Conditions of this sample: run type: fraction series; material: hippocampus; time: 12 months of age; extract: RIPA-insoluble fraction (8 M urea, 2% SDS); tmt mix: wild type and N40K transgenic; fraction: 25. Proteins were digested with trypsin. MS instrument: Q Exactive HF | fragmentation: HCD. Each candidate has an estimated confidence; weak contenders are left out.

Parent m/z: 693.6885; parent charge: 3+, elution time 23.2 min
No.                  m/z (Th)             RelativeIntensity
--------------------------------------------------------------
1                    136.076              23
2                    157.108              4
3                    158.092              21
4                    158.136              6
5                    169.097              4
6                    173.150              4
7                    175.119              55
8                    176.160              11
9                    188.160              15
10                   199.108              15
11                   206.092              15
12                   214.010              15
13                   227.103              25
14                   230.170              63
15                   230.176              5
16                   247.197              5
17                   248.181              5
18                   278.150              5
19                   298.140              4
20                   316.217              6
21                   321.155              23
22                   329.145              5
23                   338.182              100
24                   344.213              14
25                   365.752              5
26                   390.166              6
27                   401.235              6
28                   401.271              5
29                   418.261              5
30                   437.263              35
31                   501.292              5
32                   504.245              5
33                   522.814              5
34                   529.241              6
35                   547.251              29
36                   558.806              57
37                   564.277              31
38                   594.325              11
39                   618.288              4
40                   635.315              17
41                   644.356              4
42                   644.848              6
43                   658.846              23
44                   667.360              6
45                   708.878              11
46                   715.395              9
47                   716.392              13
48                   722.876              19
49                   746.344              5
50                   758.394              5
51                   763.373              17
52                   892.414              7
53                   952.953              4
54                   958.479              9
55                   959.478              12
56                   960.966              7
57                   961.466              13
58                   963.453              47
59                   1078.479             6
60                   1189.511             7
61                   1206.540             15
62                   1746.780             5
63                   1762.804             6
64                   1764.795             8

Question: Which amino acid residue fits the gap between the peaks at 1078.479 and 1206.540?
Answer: A gap of 128.061 fits glutamine (Q), residue mass 128.059.

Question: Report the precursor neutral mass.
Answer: With 1.00728 as the proton mass, (m/z − 1.00728) × 3 = 2078.044 Da.

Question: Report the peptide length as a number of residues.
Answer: It has 14 residues.

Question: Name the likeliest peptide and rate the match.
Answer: (tmt)-NGK(tmt)DQDAEQAPEYR (high)

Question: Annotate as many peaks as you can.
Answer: 136.076 = imm Y, 157.108 = y(1)-H2O+, 158.092 = y(1)-NH3+, 169.097 = int. AP, 175.119 = y(1)+, 199.108 = int. PE-CO, 227.103 = int. PE, 230.170 = tag ion, 298.140 = int. APE, 316.217 = a(1)+, 321.155 = y(2)-NH3+, 329.145 = int. AEQ, 338.182 = y(2)+, 344.213 = b(1)+, 390.166 = int. PEY, 401.235 = b(2)+, 437.263 = b(4)++, 501.292 = b(5)++, 547.251 = y(4)-NH3+, 558.806 = b(6)++, 564.277 = y(4)+, 594.325 = b(7)++, 618.288 = y(5)-NH3+, 635.315 = y(5)+, 658.846 = b(8)++, 722.876 = b(9)++, 746.344 = y(6)-NH3+, 758.394 = b(10)++, 763.373 = y(6)+, 892.414 = y(7)+, 963.453 = y(8)+, 1078.479 = y(9)+, 1189.511 = y(10)-NH3+, 1206.540 = y(10)+